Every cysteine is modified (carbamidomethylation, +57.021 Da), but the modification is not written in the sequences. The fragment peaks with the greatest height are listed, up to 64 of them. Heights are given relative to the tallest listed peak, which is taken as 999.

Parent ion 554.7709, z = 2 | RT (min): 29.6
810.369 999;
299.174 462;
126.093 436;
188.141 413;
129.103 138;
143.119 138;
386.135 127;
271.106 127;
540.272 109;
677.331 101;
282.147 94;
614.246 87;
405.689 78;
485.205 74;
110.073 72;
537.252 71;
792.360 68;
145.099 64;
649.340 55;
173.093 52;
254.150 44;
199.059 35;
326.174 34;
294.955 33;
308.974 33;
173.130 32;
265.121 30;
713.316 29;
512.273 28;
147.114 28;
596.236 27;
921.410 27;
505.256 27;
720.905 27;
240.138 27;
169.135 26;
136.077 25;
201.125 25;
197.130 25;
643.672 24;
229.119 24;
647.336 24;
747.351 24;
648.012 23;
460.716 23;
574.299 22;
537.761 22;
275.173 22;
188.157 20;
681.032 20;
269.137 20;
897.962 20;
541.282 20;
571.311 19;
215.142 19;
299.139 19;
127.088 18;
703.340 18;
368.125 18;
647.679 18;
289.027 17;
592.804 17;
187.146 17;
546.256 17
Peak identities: 110.07: H immonium, 126.09: K(ac)-NH3 immonium, 143.12: a1, 169.14: int. PV-CO, 197.13: int. PV, 201.13: int. VE-CO, 229.12: int. VE, 271.11: y2, 282.15: b2-NH3, 299.17: b2, 326.17: int. PVE, 368.13: y3-H2O, 386.14: y3, 405.69: y7++, 460.72: y8-H2O++, 485.21: y4, 540.27: int. PVEVD, 546.26: precursor-NH3++, 596.24: y5-H2O, 614.25: y5, 677.33: int. PVEVDH, 713.32: y6, 792.36: y7-H2O, 810.37: y7, 921.41: y8-NH3
Top hit: K(+42.01)QPVEVDHD (more likely than not); or (+42.01)-KQPVEVDHD (less likely)
The fragments leave the site open.
Protein: Carbonic anhydrase 5B, mitochondrial (CA5B, Q9Y2D0)
Protein positions: 249-257
Observed mass: 1107.527 Da

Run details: The sample comes from Homo sapiens. How were the ions fragmented? By HCD.